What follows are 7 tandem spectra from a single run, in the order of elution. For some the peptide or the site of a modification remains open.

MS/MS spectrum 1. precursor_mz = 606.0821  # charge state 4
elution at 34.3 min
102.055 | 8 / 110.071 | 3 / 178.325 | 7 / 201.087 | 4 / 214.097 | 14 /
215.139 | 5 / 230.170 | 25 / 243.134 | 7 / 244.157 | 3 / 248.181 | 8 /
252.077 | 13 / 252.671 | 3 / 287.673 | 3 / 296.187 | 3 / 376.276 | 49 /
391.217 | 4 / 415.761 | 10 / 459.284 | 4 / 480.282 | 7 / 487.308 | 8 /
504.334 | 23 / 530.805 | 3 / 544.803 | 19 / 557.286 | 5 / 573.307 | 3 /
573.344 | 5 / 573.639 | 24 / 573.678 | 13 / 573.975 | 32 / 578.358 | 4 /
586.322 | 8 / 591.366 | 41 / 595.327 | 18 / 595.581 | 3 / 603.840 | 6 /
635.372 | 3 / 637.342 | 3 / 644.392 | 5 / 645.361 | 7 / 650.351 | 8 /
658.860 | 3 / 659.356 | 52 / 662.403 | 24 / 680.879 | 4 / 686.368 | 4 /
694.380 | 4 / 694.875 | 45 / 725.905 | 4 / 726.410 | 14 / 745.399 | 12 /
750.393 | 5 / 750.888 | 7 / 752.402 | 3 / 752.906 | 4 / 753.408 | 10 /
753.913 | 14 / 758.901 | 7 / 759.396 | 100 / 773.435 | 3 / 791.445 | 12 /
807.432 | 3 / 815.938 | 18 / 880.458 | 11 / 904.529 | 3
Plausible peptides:
  (tmt)-QK(tmt)DEETQAELEASQK(tmt) (75%)
Annotated peaks:
102.055 | 8 <imm. E> / 110.071 | 3 <n/a> / 178.325 | 7 <n/a> / 201.087 | 4 <internal-AE> / 214.097 | 14 <n/a> /
215.139 | 5 <internal-EL-CO> / 230.170 | 25 <cleaved tag> / 243.134 | 7 <internal-EL> / 244.157 | 3 <y2-NH3^2+> / 248.181 | 8 <n/a> /
252.077 | 13 <n/a> / 252.671 | 3 <y2^2+> / 287.673 | 3 <y3-NH3^2+> / 296.187 | 3 <y3^2+> / 376.276 | 49 <y1> /
391.217 | 4 <n/a> / 415.761 | 10 <b3^2+> / 459.284 | 4 <n/a> / 480.282 | 7 <b4^2+> / 487.308 | 8 <y2-NH3> /
504.334 | 23 <y2> / 530.805 | 3 <n/a> / 544.803 | 19 <b5^2+> / 557.286 | 5 <n/a> / 573.307 | 3 <n/a> /
573.344 | 5 <n/a> / 573.639 | 24 <n/a> / 573.678 | 13 <n/a> / 573.975 | 32 <n/a> / 578.358 | 4 <n/a> /
586.322 | 8 <b6-H2O^2+> / 591.366 | 41 <y3> / 595.327 | 18 <b6^2+> / 595.581 | 3 <n/a> / 603.840 | 6 <n/a> /
635.372 | 3 <n/a> / 637.342 | 3 <n/a> / 644.392 | 5 <y4-H2O> / 645.361 | 7 <n/a> / 650.351 | 8 <b7-H2O^2+> /
658.860 | 3 <n/a> / 659.356 | 52 <b7^2+> / 662.403 | 24 <y4> / 680.879 | 4 <n/a> / 686.368 | 4 <b8-NH3^2+> /
694.380 | 4 <n/a> / 694.875 | 45 <b8^2+> / 725.905 | 4 <n/a> / 726.410 | 14 <n/a> / 745.399 | 12 <n/a> /
750.393 | 5 <b9-H2O^2+> / 750.888 | 7 <b9-NH3^2+> / 752.402 | 3 <n/a> / 752.906 | 4 <n/a> / 753.408 | 10 <n/a> /
753.913 | 14 <n/a> / 758.901 | 7 <n/a> / 759.396 | 100 <b9^2+> / 773.435 | 3 <y5-H2O> / 791.445 | 12 <y5> /
807.432 | 3 <b10-NH3^2+> / 815.938 | 18 <b10^2+> / 880.458 | 11 <b11^2+> / 904.529 | 3 <y6>

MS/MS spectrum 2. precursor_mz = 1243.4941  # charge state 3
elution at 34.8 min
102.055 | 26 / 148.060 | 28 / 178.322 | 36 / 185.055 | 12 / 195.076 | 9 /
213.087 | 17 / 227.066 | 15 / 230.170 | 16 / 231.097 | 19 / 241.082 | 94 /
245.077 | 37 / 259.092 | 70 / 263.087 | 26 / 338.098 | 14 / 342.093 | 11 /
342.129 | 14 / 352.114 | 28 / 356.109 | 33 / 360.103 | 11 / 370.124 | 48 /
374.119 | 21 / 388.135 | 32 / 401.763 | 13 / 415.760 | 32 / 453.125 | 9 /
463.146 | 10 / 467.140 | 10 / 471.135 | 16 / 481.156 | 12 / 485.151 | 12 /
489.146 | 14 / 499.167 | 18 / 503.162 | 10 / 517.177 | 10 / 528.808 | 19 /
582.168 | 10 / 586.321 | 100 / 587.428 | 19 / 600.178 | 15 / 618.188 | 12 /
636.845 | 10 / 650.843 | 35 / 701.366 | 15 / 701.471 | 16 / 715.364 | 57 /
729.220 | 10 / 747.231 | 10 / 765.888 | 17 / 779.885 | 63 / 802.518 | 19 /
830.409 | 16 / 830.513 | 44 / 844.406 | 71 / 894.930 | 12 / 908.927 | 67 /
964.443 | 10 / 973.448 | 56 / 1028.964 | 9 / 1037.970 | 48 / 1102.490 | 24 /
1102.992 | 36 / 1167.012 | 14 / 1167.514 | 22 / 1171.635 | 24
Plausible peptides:
  (tmt)-K(tmt)NEPEDEEEEEEEEEEEDDEEEEEDE (99%)
Annotated peaks:
102.055 | 26 <imm. E> / 148.060 | 28 <y1> / 178.322 | 36 <n/a> / 185.055 | 12 <n/a> / 195.076 | 9 <n/a> /
213.087 | 17 <n/a> / 227.066 | 15 <n/a> / 230.170 | 16 <cleaved tag> / 231.097 | 19 <internal-EE-CO> / 241.082 | 94 <internal-EE-H2O> /
245.077 | 37 <y2-H2O> / 259.092 | 70 <internal-EE> / 263.087 | 26 <y2> / 338.098 | 14 <n/a> / 342.093 | 11 <internal-EDD-H2O> /
342.129 | 14 <internal-PED> / 352.114 | 28 <n/a> / 356.109 | 33 <n/a> / 360.103 | 11 <internal-EDD> / 370.124 | 48 <internal-EEE-H2O> /
374.119 | 21 <y3-H2O> / 388.135 | 32 <internal-EEE> / 401.763 | 13 <n/a> / 415.760 | 32 <b3^2+> / 453.125 | 9 <n/a> /
463.146 | 10 <n/a> / 467.140 | 10 <n/a> / 471.135 | 16 <n/a> / 481.156 | 12 <n/a> / 485.151 | 12 <n/a> /
489.146 | 14 <internal-EEDD> / 499.167 | 18 <n/a> / 503.162 | 10 <y4-H2O> / 517.177 | 10 <internal-EEEE> / 528.808 | 19 <b5^2+> /
582.168 | 10 <n/a> / 586.321 | 100 <b6^2+> / 587.428 | 19 <b1> / 600.178 | 15 <n/a> / 618.188 | 12 <n/a> /
636.845 | 10 <n/a> / 650.843 | 35 <b7^2+> / 701.366 | 15 <n/a> / 701.471 | 16 <b2> / 715.364 | 57 <b8^2+> /
729.220 | 10 <n/a> / 747.231 | 10 <n/a> / 765.888 | 17 <n/a> / 779.885 | 63 <b9^2+> / 802.518 | 19 <a3> /
830.409 | 16 <n/a> / 830.513 | 44 <b3> / 844.406 | 71 <b10^2+> / 894.930 | 12 <n/a> / 908.927 | 67 <b11^2+> /
964.443 | 10 <b12-H2O^2+> / 973.448 | 56 <b12^2+> / 1028.964 | 9 <b13-H2O^2+> / 1037.970 | 48 <b13^2+> / 1102.490 | 24 <b14^2+> /
1102.992 | 36 <b14^2+ isotope> / 1167.012 | 14 <b15^2+> / 1167.514 | 22 <b15^2+ isotope> / 1171.635 | 24 <b6>

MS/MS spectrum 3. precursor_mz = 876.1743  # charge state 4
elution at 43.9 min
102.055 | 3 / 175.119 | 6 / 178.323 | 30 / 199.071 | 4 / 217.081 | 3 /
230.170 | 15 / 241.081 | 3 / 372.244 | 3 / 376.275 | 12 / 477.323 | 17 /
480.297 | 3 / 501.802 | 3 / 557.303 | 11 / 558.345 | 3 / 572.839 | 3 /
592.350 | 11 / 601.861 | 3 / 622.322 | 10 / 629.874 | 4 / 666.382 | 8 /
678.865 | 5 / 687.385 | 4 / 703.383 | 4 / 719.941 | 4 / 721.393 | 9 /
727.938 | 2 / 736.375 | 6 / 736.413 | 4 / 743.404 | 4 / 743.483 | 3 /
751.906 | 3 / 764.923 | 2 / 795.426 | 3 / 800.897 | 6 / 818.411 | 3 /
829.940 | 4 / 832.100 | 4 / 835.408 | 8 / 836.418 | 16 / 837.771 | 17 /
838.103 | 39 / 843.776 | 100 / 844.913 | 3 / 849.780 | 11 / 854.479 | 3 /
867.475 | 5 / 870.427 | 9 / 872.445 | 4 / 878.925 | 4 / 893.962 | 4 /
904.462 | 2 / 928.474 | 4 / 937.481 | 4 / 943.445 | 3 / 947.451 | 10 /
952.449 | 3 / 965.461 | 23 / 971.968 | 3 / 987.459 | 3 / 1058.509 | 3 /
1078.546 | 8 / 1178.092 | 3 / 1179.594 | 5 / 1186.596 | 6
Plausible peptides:
  (tmt)-K(tmt)S(ph)SSSVQ(deam)LMESSESTNTTIEDEDTK(tmt) (50%)
  (tmt)-K(tmt)S(ph)SSSVQLMESSESTNTTIEDEDTK(tmt) picked at isotope +1 (15%)
  (tmt)-K(tmt)SS(ph)SSVQLMESSESTNTTIEDEDTK(tmt) picked at isotope +1 (15%)
Annotated peaks for the first candidate:
102.055 | 3 <imm. E> / 175.119 | 6 <n/a> / 178.323 | 30 <n/a> / 199.071 | 4 <n/a> / 217.081 | 3 <n/a> /
230.170 | 15 <cleaved tag> / 241.081 | 3 <n/a> / 372.244 | 3 <b3-H3PO4^2+> / 376.275 | 12 <y1> / 477.323 | 17 <y2> /
480.297 | 3 <n/a> / 501.802 | 3 <n/a> / 557.303 | 11 <n/a> / 558.345 | 3 <n/a> / 572.839 | 3 <n/a> /
592.350 | 11 <y3> / 601.861 | 3 <n/a> / 622.322 | 10 <b7^2+> / 629.874 | 4 <b8-H3PO4^2+> / 666.382 | 8 <n/a> /
678.865 | 5 <b8^2+> / 687.385 | 4 <n/a> / 703.383 | 4 <y4-H2O> / 719.941 | 4 <n/a> / 721.393 | 9 <y4> /
727.938 | 2 <n/a> / 736.375 | 6 <n/a> / 736.413 | 4 <b2-H2O> / 743.404 | 4 <n/a> / 743.483 | 3 <b3-H3PO4> /
751.906 | 3 <n/a> / 764.923 | 2 <n/a> / 795.426 | 3 <n/a> / 800.897 | 6 <n/a> / 818.411 | 3 <y5-H2O> /
829.940 | 4 <n/a> / 832.100 | 4 <n/a> / 835.408 | 8 <n/a> / 836.418 | 16 <y5> / 837.771 | 17 <n/a> /
838.103 | 39 <n/a> / 843.776 | 100 <n/a> / 844.913 | 3 <n/a> / 849.780 | 11 <n/a> / 854.479 | 3 <n/a> /
867.475 | 5 <n/a> / 870.427 | 9 <n/a> / 872.445 | 4 <n/a> / 878.925 | 4 <n/a> / 893.962 | 4 <n/a> /
904.462 | 2 <n/a> / 928.474 | 4 <n/a> / 937.481 | 4 <n/a> / 943.445 | 3 <y15^2+> / 947.451 | 10 <y6-H2O> /
952.449 | 3 <n/a> / 965.461 | 23 <y6> / 971.968 | 3 <n/a> / 987.459 | 3 <n/a> / 1058.509 | 3 <n/a> /
1078.546 | 8 <y7> / 1178.092 | 3 <n/a> / 1179.594 | 5 <y8> / 1186.596 | 6 <n/a>

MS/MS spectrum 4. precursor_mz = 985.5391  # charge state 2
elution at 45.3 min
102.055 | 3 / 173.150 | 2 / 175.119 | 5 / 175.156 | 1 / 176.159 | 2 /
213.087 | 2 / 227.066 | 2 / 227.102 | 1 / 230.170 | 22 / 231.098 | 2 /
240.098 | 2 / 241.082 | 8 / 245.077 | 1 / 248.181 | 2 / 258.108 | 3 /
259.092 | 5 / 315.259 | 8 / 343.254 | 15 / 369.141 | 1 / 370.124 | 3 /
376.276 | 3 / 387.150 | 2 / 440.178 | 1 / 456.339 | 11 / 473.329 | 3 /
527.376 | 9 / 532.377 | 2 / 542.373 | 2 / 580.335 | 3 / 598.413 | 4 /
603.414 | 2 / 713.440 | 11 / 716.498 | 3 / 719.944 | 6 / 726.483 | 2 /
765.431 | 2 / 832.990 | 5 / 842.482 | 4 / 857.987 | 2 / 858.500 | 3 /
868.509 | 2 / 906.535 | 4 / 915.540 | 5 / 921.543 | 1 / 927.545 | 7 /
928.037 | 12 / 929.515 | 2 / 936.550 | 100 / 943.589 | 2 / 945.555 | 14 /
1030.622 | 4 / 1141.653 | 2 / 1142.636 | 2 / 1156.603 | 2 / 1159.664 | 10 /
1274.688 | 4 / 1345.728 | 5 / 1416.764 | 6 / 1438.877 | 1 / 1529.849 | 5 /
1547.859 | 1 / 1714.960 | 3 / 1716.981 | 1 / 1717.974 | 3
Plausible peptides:
  (tmt)-ILAADESTGS(ph)IAK(tmt)R (55%)
  (tmt)-ILAADEST(ph)GSIAK(tmt)R (45%)
Localization is not certain.
Annotated peaks for the first candidate:
102.055 | 3 <imm. E> / 173.150 | 2 <n/a> / 175.119 | 5 <y1> / 175.156 | 1 <n/a> / 176.159 | 2 <n/a> /
213.087 | 2 <n/a> / 227.066 | 2 <internal-DE-H2O> / 227.102 | 1 <n/a> / 230.170 | 22 <cleaved tag> / 231.098 | 2 <n/a> /
240.098 | 2 <n/a> / 241.082 | 8 <n/a> / 245.077 | 1 <internal-DE> / 248.181 | 2 <n/a> / 258.108 | 3 <internal-AAD> /
259.092 | 5 <n/a> / 315.259 | 8 <a1> / 343.254 | 15 <b1> / 369.141 | 1 <n/a> / 370.124 | 3 <n/a> /
376.276 | 3 <n/a> / 387.150 | 2 <internal-AADE> / 440.178 | 1 <n/a> / 456.339 | 11 <b2> / 473.329 | 3 <n/a> /
527.376 | 9 <b3> / 532.377 | 2 <y2> / 542.373 | 2 <n/a> / 580.335 | 3 <y9-H3PO4^2+> / 598.413 | 4 <b4> /
603.414 | 2 <y3> / 713.440 | 11 <b5> / 716.498 | 3 <y4> / 719.944 | 6 <n/a> / 726.483 | 2 <n/a> /
765.431 | 2 <y13-H3PO4^2+> / 832.990 | 5 <n/a> / 842.482 | 4 <b6> / 857.987 | 2 <n/a> / 858.500 | 3 <n/a> /
868.509 | 2 <n/a> / 906.535 | 4 <n/a> / 915.540 | 5 <n/a> / 921.543 | 1 <n/a> / 927.545 | 7 <n/a> /
928.037 | 12 <n/a> / 929.515 | 2 <b7> / 936.550 | 100 <parent-H3PO4^2+> / 943.589 | 2 <y7-H3PO4> / 945.555 | 14 <n/a> /
1030.622 | 4 <y8-H3PO4> / 1141.653 | 2 <n/a> / 1142.636 | 2 <n/a> / 1156.603 | 2 <b10-H3PO4> / 1159.664 | 10 <y9-H3PO4> /
1274.688 | 4 <y10-H3PO4> / 1345.728 | 5 <y11-H3PO4> / 1416.764 | 6 <y12-H3PO4> / 1438.877 | 1 <n/a> / 1529.849 | 5 <y13-H3PO4> /
1547.859 | 1 <n/a> / 1714.960 | 3 <n/a> / 1716.981 | 1 <n/a> / 1717.974 | 3 <n/a>

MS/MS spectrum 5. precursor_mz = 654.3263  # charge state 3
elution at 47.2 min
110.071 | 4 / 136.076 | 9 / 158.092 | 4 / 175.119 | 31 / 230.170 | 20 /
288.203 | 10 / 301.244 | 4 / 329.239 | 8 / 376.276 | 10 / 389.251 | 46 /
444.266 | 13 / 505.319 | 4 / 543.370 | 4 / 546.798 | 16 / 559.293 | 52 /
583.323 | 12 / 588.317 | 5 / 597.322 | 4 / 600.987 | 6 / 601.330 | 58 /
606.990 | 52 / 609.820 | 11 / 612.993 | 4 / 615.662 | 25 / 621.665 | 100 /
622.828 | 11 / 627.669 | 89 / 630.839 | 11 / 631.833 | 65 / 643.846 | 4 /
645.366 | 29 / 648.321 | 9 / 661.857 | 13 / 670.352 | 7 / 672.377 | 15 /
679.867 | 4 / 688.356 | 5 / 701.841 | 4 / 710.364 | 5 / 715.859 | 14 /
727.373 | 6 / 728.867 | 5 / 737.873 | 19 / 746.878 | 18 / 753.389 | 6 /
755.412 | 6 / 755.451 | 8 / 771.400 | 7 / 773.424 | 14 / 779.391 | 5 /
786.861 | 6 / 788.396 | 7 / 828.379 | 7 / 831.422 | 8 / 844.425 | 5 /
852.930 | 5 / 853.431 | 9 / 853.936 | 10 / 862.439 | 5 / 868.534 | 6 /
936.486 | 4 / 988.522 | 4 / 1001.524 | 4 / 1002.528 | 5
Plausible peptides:
  (tmt)-VDN(deam)LT(ph)YRTSPDTLR (90%)
Annotated peaks:
110.071 | 4 <n/a> / 136.076 | 9 <imm. Y> / 158.092 | 4 <y1-NH3> / 175.119 | 31 <y1> / 230.170 | 20 <cleaved tag> /
288.203 | 10 <y2> / 301.244 | 4 <a1> / 329.239 | 8 <b1> / 376.276 | 10 <n/a> / 389.251 | 46 <y3> /
444.266 | 13 <b2> / 505.319 | 4 <n/a> / 543.370 | 4 <n/a> / 546.798 | 16 <n/a> / 559.293 | 52 <b3> /
583.323 | 12 <y5-H2O> / 588.317 | 5 <b8-H3PO4^2+> / 597.322 | 4 <n/a> / 600.987 | 6 <n/a> / 601.330 | 58 <y5> /
606.990 | 52 <n/a> / 609.820 | 11 <n/a> / 612.993 | 4 <n/a> / 615.662 | 25 <n/a> / 621.665 | 100 <parent-H3PO4^3+> /
622.828 | 11 <n/a> / 627.669 | 89 <n/a> / 630.839 | 11 <n/a> / 631.833 | 65 <b9-H3PO4^2+> / 643.846 | 4 <n/a> /
645.366 | 29 <n/a> / 648.321 | 9 <parent-H2O^3+> / 661.857 | 13 <n/a> / 670.352 | 7 <y6-H2O> / 672.377 | 15 <b4> /
679.867 | 4 <n/a> / 688.356 | 5 <y6> / 701.841 | 4 <y11^2+> / 710.364 | 5 <y12-H3PO4^2+> / 715.859 | 14 <n/a> /
727.373 | 6 <n/a> / 728.867 | 5 <n/a> / 737.873 | 19 <b11-H3PO4^2+> / 746.878 | 18 <n/a> / 753.389 | 6 <n/a> /
755.412 | 6 <b5-H3PO4> / 755.451 | 8 <n/a> / 771.400 | 7 <y7-H2O> / 773.424 | 14 <n/a> / 779.391 | 5 <n/a> /
786.861 | 6 <b11^2+> / 788.396 | 7 <b12-H3PO4^2+> / 828.379 | 7 <b12-H2O^2+> / 831.422 | 8 <n/a> / 844.425 | 5 <n/a> /
852.930 | 5 <n/a> / 853.431 | 9 <n/a> / 853.936 | 10 <n/a> / 862.439 | 5 <n/a> / 868.534 | 6 <n/a> /
936.486 | 4 <n/a> / 988.522 | 4 <n/a> / 1001.524 | 4 <n/a> / 1002.528 | 5 <n/a>

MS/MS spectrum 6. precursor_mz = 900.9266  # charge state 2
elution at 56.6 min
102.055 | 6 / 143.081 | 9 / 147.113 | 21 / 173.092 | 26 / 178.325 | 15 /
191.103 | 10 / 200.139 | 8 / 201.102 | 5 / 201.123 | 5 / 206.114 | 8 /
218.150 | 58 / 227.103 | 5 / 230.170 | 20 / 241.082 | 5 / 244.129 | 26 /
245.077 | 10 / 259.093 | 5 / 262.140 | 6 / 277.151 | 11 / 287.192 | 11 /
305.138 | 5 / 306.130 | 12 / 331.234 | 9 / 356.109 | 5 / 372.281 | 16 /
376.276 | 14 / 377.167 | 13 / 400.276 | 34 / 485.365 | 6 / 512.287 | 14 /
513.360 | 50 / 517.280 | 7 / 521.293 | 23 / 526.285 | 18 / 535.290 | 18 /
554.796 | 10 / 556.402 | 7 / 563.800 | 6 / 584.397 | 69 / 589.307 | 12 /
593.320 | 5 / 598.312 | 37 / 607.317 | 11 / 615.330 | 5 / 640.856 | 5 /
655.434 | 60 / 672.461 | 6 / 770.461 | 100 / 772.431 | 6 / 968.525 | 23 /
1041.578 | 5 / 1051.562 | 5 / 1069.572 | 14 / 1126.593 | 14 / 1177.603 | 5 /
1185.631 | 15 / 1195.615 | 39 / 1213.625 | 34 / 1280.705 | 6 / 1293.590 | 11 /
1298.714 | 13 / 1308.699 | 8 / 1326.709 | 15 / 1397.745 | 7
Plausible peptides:
  (tmt)-GILAADES(ph)IGSMGNR picked at isotope +1 (30%)
Annotated peaks:
102.055 | 6 <imm. E> / 143.081 | 9 <n/a> / 147.113 | 21 <n/a> / 173.092 | 26 <n/a> / 178.325 | 15 <n/a> /
191.103 | 10 <n/a> / 200.139 | 8 <n/a> / 201.102 | 5 <n/a> / 201.123 | 5 <n/a> / 206.114 | 8 <n/a> /
218.150 | 58 <n/a> / 227.103 | 5 <n/a> / 230.170 | 20 <cleaved tag> / 241.082 | 5 <n/a> / 244.129 | 26 <n/a> /
245.077 | 10 <n/a> / 259.093 | 5 <n/a> / 262.140 | 6 <n/a> / 277.151 | 11 <n/a> / 287.192 | 11 <b1> /
305.138 | 5 <n/a> / 306.130 | 12 <n/a> / 331.234 | 9 <n/a> / 356.109 | 5 <n/a> / 372.281 | 16 <a2> /
376.276 | 14 <n/a> / 377.167 | 13 <n/a> / 400.276 | 34 <b2> / 485.365 | 6 <a3> / 512.287 | 14 <n/a> /
513.360 | 50 <b3> / 517.280 | 7 <n/a> / 521.293 | 23 <n/a> / 526.285 | 18 <n/a> / 535.290 | 18 <n/a> /
554.796 | 10 <n/a> / 556.402 | 7 <a4> / 563.800 | 6 <n/a> / 584.397 | 69 <b4> / 589.307 | 12 <n/a> /
593.320 | 5 <n/a> / 598.312 | 37 <n/a> / 607.317 | 11 <n/a> / 615.330 | 5 <n/a> / 640.856 | 5 <n/a> /
655.434 | 60 <b5> / 672.461 | 6 <n/a> / 770.461 | 100 <b6> / 772.431 | 6 <n/a> / 968.525 | 23 <b8-H3PO4> /
1041.578 | 5 <n/a> / 1051.562 | 5 <n/a> / 1069.572 | 14 <n/a> / 1126.593 | 14 <n/a> / 1177.603 | 5 <n/a> /
1185.631 | 15 <n/a> / 1195.615 | 39 <n/a> / 1213.625 | 34 <n/a> / 1280.705 | 6 <n/a> / 1293.590 | 11 <n/a> /
1298.714 | 13 <n/a> / 1308.699 | 8 <n/a> / 1326.709 | 15 <n/a> / 1397.745 | 7 <n/a>

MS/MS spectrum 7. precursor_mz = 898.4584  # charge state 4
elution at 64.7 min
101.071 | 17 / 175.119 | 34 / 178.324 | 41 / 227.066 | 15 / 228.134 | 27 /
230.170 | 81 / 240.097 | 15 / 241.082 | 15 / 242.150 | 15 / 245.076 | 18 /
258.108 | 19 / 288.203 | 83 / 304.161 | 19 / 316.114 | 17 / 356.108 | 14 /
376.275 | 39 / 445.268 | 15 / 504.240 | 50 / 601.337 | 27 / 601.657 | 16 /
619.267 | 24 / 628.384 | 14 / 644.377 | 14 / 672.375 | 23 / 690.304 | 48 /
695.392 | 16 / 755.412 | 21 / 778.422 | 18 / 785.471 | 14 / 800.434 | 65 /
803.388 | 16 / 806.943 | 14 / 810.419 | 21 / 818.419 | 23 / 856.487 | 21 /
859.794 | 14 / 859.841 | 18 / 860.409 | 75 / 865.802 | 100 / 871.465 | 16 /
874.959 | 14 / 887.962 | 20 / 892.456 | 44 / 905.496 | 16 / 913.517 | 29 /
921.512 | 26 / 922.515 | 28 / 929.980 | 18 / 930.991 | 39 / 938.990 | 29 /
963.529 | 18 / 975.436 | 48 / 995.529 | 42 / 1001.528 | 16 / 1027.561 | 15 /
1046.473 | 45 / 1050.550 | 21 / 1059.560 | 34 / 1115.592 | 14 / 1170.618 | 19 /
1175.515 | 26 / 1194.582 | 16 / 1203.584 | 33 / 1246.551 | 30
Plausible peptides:
  (tmt)-M(ox)VALMQ(deam)EK(tmt)NDLQLQVQAEADGLADAEER (45%)
  (tmt)-MVALM(ox)Q(deam)EK(tmt)NDLQLQVQAEADGLADAEER (25%)
  (tmt)-MVALM(ox)QEK(tmt)N(deam)DLQLQVQAEADGLADAEER (20%)
Localization is not certain.
Annotated peaks for the first candidate:
101.071 | 17 <imm. Q> / 175.119 | 34 <y1> / 178.324 | 41 <n/a> / 227.066 | 15 <n/a> / 228.134 | 27 <n/a> /
230.170 | 81 <cleaved tag> / 240.097 | 15 <n/a> / 241.082 | 15 <n/a> / 242.150 | 15 <internal-GLA> / 245.076 | 18 <n/a> /
258.108 | 19 <internal-ADA> / 288.203 | 83 <n/a> / 304.161 | 19 <y2> / 316.114 | 17 <internal-EAD> / 356.108 | 14 <n/a> /
376.275 | 39 <n/a> / 445.268 | 15 <n/a> / 504.240 | 50 <y4> / 601.337 | 27 <n/a> / 601.657 | 16 <n/a> /
619.267 | 24 <y5> / 628.384 | 14 <n/a> / 644.377 | 14 <n/a> / 672.375 | 23 <n/a> / 690.304 | 48 <y6> /
695.392 | 16 <n/a> / 755.412 | 21 <n/a> / 778.422 | 18 <n/a> / 785.471 | 14 <n/a> / 800.434 | 65 <n/a> /
803.388 | 16 <y7> / 806.943 | 14 <n/a> / 810.419 | 21 <n/a> / 818.419 | 23 <b10^2+> / 856.487 | 21 <n/a> /
859.794 | 14 <n/a> / 859.841 | 18 <n/a> / 860.409 | 75 <y8> / 865.802 | 100 <n/a> / 871.465 | 16 <n/a> /
874.959 | 14 <n/a> / 887.962 | 20 <n/a> / 892.456 | 44 <n/a> / 905.496 | 16 <n/a> / 913.517 | 29 <n/a> /
921.512 | 26 <n/a> / 922.515 | 28 <n/a> / 929.980 | 18 <n/a> / 930.991 | 39 <n/a> / 938.990 | 29 <b12^2+> /
963.529 | 18 <n/a> / 975.436 | 48 <y9> / 995.529 | 42 <n/a> / 1001.528 | 16 <n/a> / 1027.561 | 15 <n/a> /
1046.473 | 45 <y10> / 1050.550 | 21 <n/a> / 1059.560 | 34 <b14^2+> / 1115.592 | 14 <n/a> / 1170.618 | 19 <n/a> /
1175.515 | 26 <y11> / 1194.582 | 16 <n/a> / 1203.584 | 33 <n/a> / 1246.551 | 30 <y12>

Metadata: Origin (species): Mus musculus. Conditions of this sample: strain: C57BL/6J; material: quadriceps muscle; extract: TiO2 phosphopeptide enrichment (acetyl-lysine flow-through); sex: male; mixed groups: young, aged, aged + Corylin, pooled reference. Digest: trypsin. The data come from Orbitrap Fusion Lumos.